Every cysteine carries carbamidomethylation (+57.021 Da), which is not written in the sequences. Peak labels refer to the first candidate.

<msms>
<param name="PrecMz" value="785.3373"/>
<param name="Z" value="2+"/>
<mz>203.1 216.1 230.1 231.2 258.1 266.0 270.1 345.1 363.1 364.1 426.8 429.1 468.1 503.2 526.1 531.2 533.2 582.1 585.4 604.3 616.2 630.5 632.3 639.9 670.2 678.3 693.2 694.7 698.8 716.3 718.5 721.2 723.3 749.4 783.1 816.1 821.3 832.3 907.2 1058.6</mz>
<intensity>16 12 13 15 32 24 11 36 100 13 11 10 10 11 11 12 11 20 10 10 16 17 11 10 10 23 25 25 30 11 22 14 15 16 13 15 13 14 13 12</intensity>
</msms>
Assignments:
y2	266.0
b3-H2O	345.1
y3 or b3	363.1
y5	533.2
y6-H2O	616.2
b7-NH3	721.2
b8-H2O	821.3
y8	832.3
Assignment: SFQAGSCTPTAVPCS - probable, 90%
Modifications: only the fixed ones
Theoretical neutral mass: 1568.6599 Da
Matched intensity: 32%
Protein: HesB (hesB, Q9KJL2)
Protein positions: 102-116
Protein's organism: Trichodesmium erythraeum
Precursor neutral mass: 1568.660 Da
Order taken from the database: S1-C7, T8-T10, A11-P13, C14-S15

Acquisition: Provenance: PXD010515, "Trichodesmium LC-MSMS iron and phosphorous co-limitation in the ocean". Sample source (organism): Trichodesmium erythraeum IMS101. The enzyme used for digestion was trypsin. Instrument of acquisition: Orbitrap Fusion. Expect fragment mass errors of up to 0.5 m/z.